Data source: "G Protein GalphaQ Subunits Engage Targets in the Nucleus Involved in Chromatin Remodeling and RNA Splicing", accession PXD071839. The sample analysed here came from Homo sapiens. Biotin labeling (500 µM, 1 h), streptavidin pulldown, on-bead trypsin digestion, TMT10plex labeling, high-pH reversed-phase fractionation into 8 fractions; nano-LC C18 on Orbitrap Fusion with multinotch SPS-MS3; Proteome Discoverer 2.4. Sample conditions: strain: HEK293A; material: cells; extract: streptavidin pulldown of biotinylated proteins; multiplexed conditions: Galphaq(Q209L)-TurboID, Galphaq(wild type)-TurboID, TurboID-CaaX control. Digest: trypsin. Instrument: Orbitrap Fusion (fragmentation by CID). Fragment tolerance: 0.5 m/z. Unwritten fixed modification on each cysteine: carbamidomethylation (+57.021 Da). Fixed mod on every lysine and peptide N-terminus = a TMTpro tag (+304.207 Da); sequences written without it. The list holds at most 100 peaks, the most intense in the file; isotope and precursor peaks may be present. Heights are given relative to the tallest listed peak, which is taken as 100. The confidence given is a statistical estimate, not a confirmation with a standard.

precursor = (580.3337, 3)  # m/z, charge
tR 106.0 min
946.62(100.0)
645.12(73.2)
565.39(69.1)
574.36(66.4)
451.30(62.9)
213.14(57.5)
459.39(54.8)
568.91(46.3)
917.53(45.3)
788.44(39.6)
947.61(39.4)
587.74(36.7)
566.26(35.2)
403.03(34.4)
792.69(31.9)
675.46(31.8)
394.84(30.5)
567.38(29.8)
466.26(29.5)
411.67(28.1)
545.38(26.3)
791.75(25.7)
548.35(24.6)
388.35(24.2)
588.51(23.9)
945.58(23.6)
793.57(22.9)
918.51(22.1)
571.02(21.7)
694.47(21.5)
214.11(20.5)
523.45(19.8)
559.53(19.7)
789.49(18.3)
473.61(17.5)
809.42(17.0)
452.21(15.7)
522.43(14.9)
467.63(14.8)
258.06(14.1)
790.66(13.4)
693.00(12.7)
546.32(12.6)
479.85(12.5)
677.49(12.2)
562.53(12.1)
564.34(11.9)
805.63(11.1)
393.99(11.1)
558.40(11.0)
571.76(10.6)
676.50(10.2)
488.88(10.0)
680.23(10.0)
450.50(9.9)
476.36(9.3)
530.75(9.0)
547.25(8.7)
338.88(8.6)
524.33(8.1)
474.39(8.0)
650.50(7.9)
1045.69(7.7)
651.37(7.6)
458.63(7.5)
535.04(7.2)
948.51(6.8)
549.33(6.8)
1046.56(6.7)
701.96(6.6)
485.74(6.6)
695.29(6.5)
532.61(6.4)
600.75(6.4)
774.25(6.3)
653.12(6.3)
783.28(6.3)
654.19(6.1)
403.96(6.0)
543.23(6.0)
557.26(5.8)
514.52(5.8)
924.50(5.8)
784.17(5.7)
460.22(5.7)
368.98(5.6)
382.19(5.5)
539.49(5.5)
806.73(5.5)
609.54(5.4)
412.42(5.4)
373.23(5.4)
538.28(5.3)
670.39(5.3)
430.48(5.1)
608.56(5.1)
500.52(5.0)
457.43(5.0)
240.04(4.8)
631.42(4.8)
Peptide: LQELEQENK (prob. 0.99)
Modifications: only the fixed ones
Chemical formula: C63[13C]14H129N15[15N]4O25
Error: +2.0 ppm
Measured neutral mass: 1737.979 Da
Annotated peaks: 451.30 y1, 565.39 y2, 694.47 y3, 411.67 y4^2, 476.36 y5^2, 675.46 b3, 788.44 b4, 394.84 b4^2, 917.53 b5, 459.39 b5^2, 1045.69 b6, 523.45 b6^2, 587.74 b7^2, 645.12 b8^2, 548.35 y2-17, 450.50 b5-18^2, 574.36 precursor-18^3, 452.21 y1 M+1, 549.33 y2-17 M+1, 676.50 b3 M+1, 695.29 y3 M+1, 789.49 b4 M+1, 918.51 b5 M+1